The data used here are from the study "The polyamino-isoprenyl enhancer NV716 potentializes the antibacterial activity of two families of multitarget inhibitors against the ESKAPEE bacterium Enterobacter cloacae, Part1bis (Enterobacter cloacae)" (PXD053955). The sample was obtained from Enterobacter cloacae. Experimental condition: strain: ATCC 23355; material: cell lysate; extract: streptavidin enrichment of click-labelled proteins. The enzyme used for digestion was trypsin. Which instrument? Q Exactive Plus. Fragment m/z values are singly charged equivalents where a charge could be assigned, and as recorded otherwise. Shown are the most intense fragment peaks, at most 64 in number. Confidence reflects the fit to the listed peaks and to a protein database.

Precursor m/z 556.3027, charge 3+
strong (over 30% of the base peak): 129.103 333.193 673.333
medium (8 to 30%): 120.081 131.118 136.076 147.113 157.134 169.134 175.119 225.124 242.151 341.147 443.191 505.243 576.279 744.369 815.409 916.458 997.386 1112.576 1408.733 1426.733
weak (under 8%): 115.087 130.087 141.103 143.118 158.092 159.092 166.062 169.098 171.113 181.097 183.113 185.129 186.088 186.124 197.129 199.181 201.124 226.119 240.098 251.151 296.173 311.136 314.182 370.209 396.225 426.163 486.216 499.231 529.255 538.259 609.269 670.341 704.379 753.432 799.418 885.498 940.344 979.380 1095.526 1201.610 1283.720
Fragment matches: 147.113 [y1]; 333.193 [y2]; 505.243 [y4]; 576.279 [y5]; 673.333 [y6]; 744.369 [y7]; 815.409 [y8]; 916.458 [y9]; 1112.576 [y11]; 242.151 [b2]; 370.209 [b3]; 129.103 [y1-H2O]; 130.087 [y1-NH3]; 1408.733 [y14-NH3]; 704.379 [y14-H2O²⁺]; 225.124 [b2-NH3]; 141.103 [int(AP-CO)]; 158.092 [int(QG-CO)]; 169.098 [int(AP)]; 169.134 [int(PV-CO)]; 183.113 [int(VT-H2O)]; 186.088 [int(QG)]; 186.124 [int(GK)]; 197.129 [int(PV)]; 201.124 [int(VT)]; 226.119 [int(PAG)]; 314.182 [int(QGK)]; 341.147 [int(PAGD)]; 159.092 [imm(W)]
Candidates:
* LQQGKPVTAAPAGDWK, almost certain
Modifications: none | Formula: C75H119N21O22 | Calculated monoisotopic mass: 1665.8839 Da | Share of listed intensity explained: 63% | Precursor neutral mass: 1665.886 Da | Residues whose order the peaks leave open: L1-Q2, G4-K5, P6-V7, G13-D14